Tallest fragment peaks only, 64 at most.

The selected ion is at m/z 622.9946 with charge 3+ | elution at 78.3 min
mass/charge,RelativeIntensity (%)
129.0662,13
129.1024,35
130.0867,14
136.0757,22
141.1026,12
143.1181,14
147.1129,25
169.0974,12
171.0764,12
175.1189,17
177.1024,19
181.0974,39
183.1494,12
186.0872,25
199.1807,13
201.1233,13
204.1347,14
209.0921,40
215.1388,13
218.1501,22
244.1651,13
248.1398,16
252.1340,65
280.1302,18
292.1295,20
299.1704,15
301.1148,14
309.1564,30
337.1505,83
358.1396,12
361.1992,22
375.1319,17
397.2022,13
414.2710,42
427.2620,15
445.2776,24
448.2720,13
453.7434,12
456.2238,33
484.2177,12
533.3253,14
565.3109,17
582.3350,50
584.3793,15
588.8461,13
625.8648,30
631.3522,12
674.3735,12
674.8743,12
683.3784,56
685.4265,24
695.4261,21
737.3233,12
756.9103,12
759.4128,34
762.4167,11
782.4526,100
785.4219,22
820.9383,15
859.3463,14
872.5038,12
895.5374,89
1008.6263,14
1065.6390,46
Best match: EPAGFDGQGLLSIHNLAK (confidence 99%)
Modified residues: none | Molecular formula: C83H131N23O26 | Theoretical neutral mass: 1865.9636 Da | Intensity explained: 60% | Bonds covered: 14 of 17 | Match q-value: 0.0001 | Observed mass: 1865.962 Da
Peaks accounted for: y1 147.1129; y2 218.1501; y4 445.2776; y5 582.3350; y6 695.4261; y7 782.4526; y8 895.5374; y8^2 448.2720; y9 1008.6263; y10 1065.6390; y10^2 533.3253; y12^2 625.8648; y13^2 683.3784; y14^2 756.9103; y15^2 785.4219; y16^2 820.9383; y1-18 129.1024; y1-17 130.0867; y2-17 201.1233; y5-17 565.3109; y11-17^2 588.8461; y13-18^2 674.3735; b2-18 209.0921; b3-18 280.1302; b4-18 337.1505; b5-18 484.2177; internal-AG 129.0662; internal-PA-28 141.1026; internal-PA 169.0974; internal-GQ 186.0872; internal-QGL 299.1704; internal-DGQ 301.1148; y13-18^2+i 674.8743

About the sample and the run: Source organism: Methylocystis hydrogenophila. Sample details: strain: SC2; material: cells. The digesting enzyme was trypsin. These spectra were measured on Q Exactive.